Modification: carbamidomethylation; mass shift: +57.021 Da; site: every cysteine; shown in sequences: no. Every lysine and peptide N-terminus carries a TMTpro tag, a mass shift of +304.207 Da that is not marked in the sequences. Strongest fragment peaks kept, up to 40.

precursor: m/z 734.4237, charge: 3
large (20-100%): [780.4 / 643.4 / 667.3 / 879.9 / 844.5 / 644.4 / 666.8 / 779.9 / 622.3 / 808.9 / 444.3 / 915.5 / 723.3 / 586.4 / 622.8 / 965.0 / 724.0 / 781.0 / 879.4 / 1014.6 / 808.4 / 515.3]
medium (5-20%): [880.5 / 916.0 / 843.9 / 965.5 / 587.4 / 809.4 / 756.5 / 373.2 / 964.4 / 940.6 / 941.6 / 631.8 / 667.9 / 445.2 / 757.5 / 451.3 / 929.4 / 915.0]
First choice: DATAAGAAGATVALLGAAAVVR
Reliability: 90%
PTMs: only the fixed ones
Error: -0.3 ppm
Explained intensity: 52%
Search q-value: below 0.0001
Protein: Putative membrane protein (KY5_5321, A0A291QF50)
Observed mass: 2200.249 Da
Residues the ladder does not order: D1-V12, V21-R22
Ion assignments: y3 (373.2), y4 (444.3), y4 iso1 (445.2), y5 (515.3), y6 (586.4), y6 iso1 (587.4), b12(2+) (631.8), y7 (643.4), b13(2+) (667.3), b14(2+) (723.3), y8 (756.5), b15(2+) (780.4), b16(2+) (808.9), b17(2+) (843.9), b18(2+) (879.9), b19(2+) (915.0), y10 (940.6), b20(2+) (965.0)

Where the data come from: The sample derives from Streptomyces formicae. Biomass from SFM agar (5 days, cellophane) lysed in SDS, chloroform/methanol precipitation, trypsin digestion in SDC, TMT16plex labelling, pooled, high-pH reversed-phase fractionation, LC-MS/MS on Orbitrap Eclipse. The sample: material: whole-cell biomass; medium: SFM agar; time: 5 days growth. Proteins were subjected to digestion with trypsin. Fragment spectra were generated by CID and measured on Orbitrap Eclipse. Low-resolution MS/MS; allow 0.5 m/z on fragment masses.